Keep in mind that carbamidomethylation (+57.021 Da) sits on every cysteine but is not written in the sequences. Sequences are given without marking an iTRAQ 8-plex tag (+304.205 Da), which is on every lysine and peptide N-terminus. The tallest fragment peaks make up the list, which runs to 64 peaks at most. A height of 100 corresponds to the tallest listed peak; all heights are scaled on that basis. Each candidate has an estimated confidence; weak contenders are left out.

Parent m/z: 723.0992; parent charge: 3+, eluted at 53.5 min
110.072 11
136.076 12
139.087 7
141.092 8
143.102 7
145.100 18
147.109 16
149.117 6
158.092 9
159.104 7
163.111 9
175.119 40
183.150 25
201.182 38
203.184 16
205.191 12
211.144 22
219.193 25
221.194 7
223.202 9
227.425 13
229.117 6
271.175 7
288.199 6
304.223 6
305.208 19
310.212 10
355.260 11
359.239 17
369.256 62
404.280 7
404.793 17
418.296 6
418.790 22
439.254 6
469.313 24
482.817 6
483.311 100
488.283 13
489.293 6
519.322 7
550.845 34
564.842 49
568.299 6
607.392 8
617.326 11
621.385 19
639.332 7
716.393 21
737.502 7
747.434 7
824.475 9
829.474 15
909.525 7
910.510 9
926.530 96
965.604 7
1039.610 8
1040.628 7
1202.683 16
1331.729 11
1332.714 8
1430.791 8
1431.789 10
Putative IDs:
1) KVEYIPLVEEALR | firm, 99%
Modified residues: only the fixed ones | Monoisotopic mass: 2166.2874 Da | Error: -5.3 ppm | Bond coverage: 12 of 12 | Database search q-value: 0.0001
Assigned peaks:
136.076	imm(Y)
158.092	y1-NH3
175.119	y1
183.150	int(IP-CO)
211.144	int(IP)
229.117	int(VE)
271.175	y2-NH3
288.199	y2
310.212	int(PLV)
359.239	y3
369.256	b1++
418.790	b2++
439.254	int(PLVE)
483.311	b3++
488.283	y4
564.842	b4++
568.299	int(PLVEE)
617.326	y5
621.385	b5++
639.332	int(PLVEEA)
716.393	y6
737.502	b1
829.474	y7
926.530	y8
1039.610	y9
1202.683	y10
1331.729	y11
1430.791	y12
1431.789	y12 iso1

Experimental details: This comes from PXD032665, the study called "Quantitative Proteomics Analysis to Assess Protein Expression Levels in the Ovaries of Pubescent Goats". The analysed material came from Capra hircus. Conditions of this sample: strain: Anhui white goat; material: ovary; itraq mix: prepubertal and pubertal ovaries. Digestion enzyme: trypsin. The mass spectrometer was Q Exactive HF.